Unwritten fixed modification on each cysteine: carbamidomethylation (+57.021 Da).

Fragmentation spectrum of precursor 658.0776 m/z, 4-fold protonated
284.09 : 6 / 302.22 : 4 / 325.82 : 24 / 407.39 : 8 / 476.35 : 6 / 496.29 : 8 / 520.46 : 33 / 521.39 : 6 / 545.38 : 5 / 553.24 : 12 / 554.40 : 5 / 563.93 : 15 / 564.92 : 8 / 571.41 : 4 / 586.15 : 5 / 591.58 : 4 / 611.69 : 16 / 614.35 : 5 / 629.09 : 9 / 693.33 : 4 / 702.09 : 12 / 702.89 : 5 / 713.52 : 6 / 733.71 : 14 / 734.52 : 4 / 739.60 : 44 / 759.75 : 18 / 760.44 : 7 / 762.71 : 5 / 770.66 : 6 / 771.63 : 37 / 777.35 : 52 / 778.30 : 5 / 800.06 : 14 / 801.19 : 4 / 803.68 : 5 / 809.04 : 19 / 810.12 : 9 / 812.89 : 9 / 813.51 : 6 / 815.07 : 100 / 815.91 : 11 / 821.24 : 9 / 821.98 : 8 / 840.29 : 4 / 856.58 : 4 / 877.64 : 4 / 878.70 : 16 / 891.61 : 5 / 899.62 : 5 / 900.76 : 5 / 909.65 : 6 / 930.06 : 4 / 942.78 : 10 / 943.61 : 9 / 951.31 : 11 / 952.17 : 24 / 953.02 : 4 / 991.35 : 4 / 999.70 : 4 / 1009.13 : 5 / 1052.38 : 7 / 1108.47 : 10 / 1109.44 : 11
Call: STLINSLFLTDLYSPEYPGPSHR, carrying a sodium ion in place of a proton (+21.982 Da) at an undetermined site
ID confidence: 90%
Labelled peaks: b3-H2O (284.09) | b3 (302.22) | y6++ (325.82) | y4 (496.29) | y9++ (520.46) | y5 (553.24) | y5 isotope (554.40) | y10++ (563.93) | b11++ (614.35) | y12++ (702.09) | y7 (813.51) | y14++ (821.24) | y15++ (877.64) | y16++ (951.31) | y10-H2O or y19++ (1108.47) | y10-NH3 (1109.44)

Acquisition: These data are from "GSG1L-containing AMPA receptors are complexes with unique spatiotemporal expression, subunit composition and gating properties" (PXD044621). Origin (species): Rattus norvegicus. Affinity purification from solubilized rat brain membranes; SDS-PAGE, silver stain, lanes cut in two, in-gel trypsin digestion; nano-LC C18 reversed phase, Orbitrap Elite, positive ESI, CID top-10 data-dependent acquisition. Sample conditions: material: brain membranes; extract: affinity purified protein complexes, in-gel tryptic digest. Proteins were subjected to digestion with trypsin. Data were collected on LTQ Orbitrap Elite. MS2 resolution: low (0.5 m/z tolerance).